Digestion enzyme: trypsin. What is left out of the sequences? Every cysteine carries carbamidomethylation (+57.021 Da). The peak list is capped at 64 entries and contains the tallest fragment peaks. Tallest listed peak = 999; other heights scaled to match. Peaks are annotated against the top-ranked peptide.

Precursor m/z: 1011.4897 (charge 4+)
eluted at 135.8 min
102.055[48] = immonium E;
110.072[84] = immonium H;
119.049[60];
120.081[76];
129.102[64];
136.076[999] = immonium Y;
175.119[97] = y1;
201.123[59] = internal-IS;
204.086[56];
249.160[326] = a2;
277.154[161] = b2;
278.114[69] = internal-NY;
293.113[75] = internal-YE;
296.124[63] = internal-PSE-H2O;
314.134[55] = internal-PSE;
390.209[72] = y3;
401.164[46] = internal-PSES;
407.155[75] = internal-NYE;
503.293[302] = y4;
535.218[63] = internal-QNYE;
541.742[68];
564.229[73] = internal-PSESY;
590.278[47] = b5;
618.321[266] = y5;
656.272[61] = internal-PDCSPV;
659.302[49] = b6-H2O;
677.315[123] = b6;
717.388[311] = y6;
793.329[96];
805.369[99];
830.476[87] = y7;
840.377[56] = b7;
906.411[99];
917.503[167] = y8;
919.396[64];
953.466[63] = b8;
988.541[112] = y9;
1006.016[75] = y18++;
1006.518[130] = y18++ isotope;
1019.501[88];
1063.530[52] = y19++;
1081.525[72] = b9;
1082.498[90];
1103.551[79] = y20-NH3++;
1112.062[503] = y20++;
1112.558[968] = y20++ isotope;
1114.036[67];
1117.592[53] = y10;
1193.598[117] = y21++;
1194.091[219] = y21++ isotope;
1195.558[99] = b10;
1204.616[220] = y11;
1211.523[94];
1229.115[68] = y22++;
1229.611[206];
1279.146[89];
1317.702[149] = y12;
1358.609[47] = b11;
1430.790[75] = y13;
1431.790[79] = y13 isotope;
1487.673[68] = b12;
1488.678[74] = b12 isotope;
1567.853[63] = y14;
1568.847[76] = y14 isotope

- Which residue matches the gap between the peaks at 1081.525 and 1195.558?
  Peak-to-peak difference 114.033; matches asparagine (N), residue mass 114.043.

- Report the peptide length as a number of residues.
  35 residues in total.

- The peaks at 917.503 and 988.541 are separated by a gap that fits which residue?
  Delta = 71.038; match: alanine (A) (residue mass 71.037).

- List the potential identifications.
  * LYPSESYLQNYEVAYPDCSPVHLISEASLVDLNTR	high, 99%